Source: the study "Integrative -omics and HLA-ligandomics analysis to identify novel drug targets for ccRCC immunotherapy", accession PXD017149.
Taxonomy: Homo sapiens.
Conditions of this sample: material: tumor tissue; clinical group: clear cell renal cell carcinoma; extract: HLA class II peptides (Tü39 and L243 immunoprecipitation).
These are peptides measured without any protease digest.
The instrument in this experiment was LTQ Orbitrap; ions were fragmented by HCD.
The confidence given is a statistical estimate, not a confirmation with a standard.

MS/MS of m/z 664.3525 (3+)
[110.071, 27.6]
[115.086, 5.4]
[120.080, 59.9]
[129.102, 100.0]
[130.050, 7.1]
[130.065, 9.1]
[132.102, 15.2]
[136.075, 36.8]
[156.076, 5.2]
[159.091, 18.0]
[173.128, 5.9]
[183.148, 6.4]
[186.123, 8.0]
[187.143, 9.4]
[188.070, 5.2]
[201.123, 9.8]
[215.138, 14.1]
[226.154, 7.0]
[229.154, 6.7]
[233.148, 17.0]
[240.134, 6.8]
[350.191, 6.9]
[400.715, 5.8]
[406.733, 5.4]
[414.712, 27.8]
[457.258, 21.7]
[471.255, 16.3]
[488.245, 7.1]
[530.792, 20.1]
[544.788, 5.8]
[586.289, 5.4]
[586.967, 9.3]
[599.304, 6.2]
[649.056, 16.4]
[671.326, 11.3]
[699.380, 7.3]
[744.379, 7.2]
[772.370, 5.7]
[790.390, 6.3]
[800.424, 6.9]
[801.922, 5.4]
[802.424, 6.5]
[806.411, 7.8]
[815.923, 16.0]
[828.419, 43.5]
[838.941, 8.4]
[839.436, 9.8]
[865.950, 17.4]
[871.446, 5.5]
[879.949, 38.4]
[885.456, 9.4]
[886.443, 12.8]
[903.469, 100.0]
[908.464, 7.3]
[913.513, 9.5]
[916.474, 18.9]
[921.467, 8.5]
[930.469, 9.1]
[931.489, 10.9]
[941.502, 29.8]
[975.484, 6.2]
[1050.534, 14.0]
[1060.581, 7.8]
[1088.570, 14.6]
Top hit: [Acetyl]-SGKDRIEIFPSRMAQTI, firm
Chemical formula: C86H143N25O27S
Calculated mass: 1990.0306 Da
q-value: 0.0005
Protein match: V-type proton ATPase subunit D (ATP6V1D, Q9Y5K8)
Position in protein: 2-18
Organism: Homo sapiens
Peak labels: 120.080: immonium F, 130.050: b(1), 132.102: y(1), 186.123: internal-GK, 215.138: y(2)-H2O, 233.148: y(2), 350.191: b(6) 2+, 414.712: b(7) 2+, 471.255: b(8) 2+, 544.788: b(9) 2+, 586.289: b(5), 671.326: internal-PSRMAQ, 699.380: b(6), 800.424: a(7), 806.411: y(7), 815.923: b(14) 2+, 828.419: b(7), 838.941: y(14) 2+, 839.436: y(14) 2+ M+1, 879.949: b(15) 2+, 885.456: y(8)-H2O, 886.443: y(8)-NH3, 903.469: y(8), 913.513: a(8), 921.467: b(16)-H2O 2+, 930.469: b(16) 2+, 931.489: y(16) 2+, 941.502: b(8), 1050.534: y(9), 1060.581: a(9), 1088.570: b(9)